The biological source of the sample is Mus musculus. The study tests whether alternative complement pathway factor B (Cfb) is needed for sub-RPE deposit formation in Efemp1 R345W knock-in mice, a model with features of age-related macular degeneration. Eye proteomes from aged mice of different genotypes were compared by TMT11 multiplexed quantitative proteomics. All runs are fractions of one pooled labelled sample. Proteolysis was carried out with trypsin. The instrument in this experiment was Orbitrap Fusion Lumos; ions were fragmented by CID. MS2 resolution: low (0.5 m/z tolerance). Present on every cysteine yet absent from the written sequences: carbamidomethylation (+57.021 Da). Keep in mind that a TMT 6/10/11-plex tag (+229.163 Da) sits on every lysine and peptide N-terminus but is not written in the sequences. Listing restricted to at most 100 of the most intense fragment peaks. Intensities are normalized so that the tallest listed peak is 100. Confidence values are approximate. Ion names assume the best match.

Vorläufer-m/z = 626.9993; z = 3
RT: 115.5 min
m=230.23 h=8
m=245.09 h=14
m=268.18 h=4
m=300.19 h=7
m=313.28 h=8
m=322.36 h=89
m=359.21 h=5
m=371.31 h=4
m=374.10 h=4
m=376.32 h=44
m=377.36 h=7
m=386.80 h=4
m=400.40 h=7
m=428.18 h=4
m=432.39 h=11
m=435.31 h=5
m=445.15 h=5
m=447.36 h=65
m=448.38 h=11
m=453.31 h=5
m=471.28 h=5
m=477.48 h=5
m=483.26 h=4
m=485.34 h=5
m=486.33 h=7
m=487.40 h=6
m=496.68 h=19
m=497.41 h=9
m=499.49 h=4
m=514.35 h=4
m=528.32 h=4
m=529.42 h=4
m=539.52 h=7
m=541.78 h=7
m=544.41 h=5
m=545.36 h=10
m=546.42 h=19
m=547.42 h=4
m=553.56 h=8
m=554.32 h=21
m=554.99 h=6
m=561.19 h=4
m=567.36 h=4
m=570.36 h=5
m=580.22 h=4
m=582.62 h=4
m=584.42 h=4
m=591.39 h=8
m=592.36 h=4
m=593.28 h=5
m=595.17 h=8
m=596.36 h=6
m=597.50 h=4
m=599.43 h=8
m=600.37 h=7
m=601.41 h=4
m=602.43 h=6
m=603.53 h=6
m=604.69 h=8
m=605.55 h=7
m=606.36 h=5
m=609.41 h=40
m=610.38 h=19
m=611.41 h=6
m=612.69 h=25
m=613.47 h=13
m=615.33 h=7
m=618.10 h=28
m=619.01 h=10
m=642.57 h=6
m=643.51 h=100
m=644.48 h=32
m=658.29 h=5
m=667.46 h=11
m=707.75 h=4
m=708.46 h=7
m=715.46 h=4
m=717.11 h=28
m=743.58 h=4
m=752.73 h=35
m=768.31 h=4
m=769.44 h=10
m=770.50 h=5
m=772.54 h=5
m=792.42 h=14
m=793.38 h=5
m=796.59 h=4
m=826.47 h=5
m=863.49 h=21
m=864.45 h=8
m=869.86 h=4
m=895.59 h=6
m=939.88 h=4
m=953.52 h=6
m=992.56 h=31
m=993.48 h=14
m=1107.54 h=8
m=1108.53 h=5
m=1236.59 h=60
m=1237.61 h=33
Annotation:
- y1 +K, 376.32
- y2 +A, 447.36
- y3 +V, 546.42
- y4 +P, 643.51
- y4(2+), 322.36
- y5 +E, 772.54
- y8(2+) +AED, 544.41
- b2 +GL, 400.40
- b4 +SD, 602.43
- b5 +W(+3.99), 792.42
- b6 +A, 863.49
- b6(2+), 432.39
- b7 +E, 992.56
- b7(2+), 496.68
- b8 +D, 1107.54
- b8(2+), 554.32
- b9 +E, 1236.59
- b10(2+) +P, 667.46
- b11(2+) +V, 717.11
- b12(2+) +A, 752.73
- y3-NH3, 529.42
- b8-H2O(2+), 545.36
- y1 M+1, 377.36
- y2 M+1, 448.38
- y3 M+1, 547.42
- y4 M+1, 644.48
- b5 M+1, 793.38
- b6 M+1, 864.45
- b7 M+1, 993.48
- b8 M+1, 1108.53
- b9 M+1, 1237.61
Likeliest peptide: GLSDW(+3.99)AEDEPVAK - 90%
PTMs: oxidation to kynurenine on W5
Bond coverage: 10 of 12
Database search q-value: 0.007
Measured neutral mass: 1877.976 Da